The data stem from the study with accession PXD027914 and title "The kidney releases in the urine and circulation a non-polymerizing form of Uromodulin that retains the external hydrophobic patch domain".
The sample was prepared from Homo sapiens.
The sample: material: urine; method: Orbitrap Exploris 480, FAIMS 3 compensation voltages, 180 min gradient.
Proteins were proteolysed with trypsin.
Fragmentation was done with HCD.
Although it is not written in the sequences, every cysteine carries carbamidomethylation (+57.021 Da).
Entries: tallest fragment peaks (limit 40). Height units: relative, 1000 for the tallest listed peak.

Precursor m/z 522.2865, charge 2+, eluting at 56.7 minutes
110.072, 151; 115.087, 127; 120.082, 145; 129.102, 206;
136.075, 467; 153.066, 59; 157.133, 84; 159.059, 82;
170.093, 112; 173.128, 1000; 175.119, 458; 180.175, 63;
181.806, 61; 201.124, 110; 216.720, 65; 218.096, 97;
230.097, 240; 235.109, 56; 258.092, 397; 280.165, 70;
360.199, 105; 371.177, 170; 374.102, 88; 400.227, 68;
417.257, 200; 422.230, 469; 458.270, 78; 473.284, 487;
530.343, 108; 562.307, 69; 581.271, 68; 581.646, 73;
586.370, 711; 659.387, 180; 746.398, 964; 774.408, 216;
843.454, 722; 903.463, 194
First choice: SLPCILNAR
Confidence: confident, 99%
PTMs: only the fixed ones | Molecular formula: C44H78N14O13S | Calculated monoisotopic mass: 1042.5593 Da | Precursor error: -0.9 ppm | Explained intensity: 65% | Backbone bonds with an ion: 6 of 8 | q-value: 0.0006 | From protein: L-lactate dehydrogenase B chain (LDHB, P07195) | Residues: 291-299 | Taxon: Homo sapiens | Peptide ends: one end was not made by the enzyme | Residues whose order the peaks leave open: S1-L2, N7-A8
Ions assigned:
110.072, 151 = ?; 115.087, 127 = ?; 120.082, 145 = ?; 129.102, 206 = ?;
136.075, 467 = ?; 153.066, 59 = ?; 157.133, 84 = ?; 159.059, 82 = ?;
170.093, 112 = ?; 173.128, 1000 = a2+; 175.119, 458 = y1+; 180.175, 63 = ?;
181.806, 61 = ?; 201.124, 110 = b2+; 216.720, 65 = ?; 218.096, 97 = ?;
230.097, 240 = internal PC-CO; 235.109, 56 = ?; 258.092, 397 = internal PC; 280.165, 70 = b3-H2O+;
360.199, 105 = y3+; 371.177, 170 = internal LPC; 374.102, 88 = ?; 400.227, 68 = ?;
417.257, 200 = ?; 422.230, 469 = y7++; 458.270, 78 = ?; 473.284, 487 = y4+;
530.343, 108 = ?; 562.307, 69 = ?; 581.271, 68 = ?; 581.646, 73 = ?;
586.370, 711 = y5+; 659.387, 180 = ?; 746.398, 964 = y6+; 774.408, 216 = ?;
843.454, 722 = y7+; 903.463, 194 = ?